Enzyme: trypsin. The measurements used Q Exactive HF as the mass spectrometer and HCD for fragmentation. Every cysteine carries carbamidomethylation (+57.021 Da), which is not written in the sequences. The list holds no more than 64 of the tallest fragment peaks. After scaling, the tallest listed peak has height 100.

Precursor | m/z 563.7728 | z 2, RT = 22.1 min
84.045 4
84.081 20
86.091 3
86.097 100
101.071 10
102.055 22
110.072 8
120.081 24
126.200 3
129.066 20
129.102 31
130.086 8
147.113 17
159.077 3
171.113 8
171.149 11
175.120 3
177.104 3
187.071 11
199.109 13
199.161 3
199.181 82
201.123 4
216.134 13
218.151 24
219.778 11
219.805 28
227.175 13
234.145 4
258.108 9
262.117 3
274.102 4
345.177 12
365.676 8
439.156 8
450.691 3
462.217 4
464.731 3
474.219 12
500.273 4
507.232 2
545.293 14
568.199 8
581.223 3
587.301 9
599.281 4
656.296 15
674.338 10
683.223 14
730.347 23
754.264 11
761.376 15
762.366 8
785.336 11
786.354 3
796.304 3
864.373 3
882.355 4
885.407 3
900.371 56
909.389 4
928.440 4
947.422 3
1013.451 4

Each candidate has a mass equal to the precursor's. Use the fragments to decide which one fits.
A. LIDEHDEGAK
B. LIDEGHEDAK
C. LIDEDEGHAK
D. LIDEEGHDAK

Option B.

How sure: 99%
Annotated peaks: 84.045 imm(E-H2O), 84.081 imm(K-NH3), 86.097 imm(L/I), 102.055 imm(E), 110.072 imm(H), 129.102 y1-H2O, 130.086 y1-NH3, 147.113 y1, 159.077 int EG-CO, 187.071 int EG, 199.181 a2, 201.123 y2-NH3, 218.151 y2, 227.175 b2, 439.156 int DEGH, 450.691 y8(2+), 462.217 y4, 507.232 y9(2+), 599.281 y5, 656.296 y6, 785.336 y7, 882.355 y8-H2O, 900.371 y8, 909.389 b8, 1013.451 y9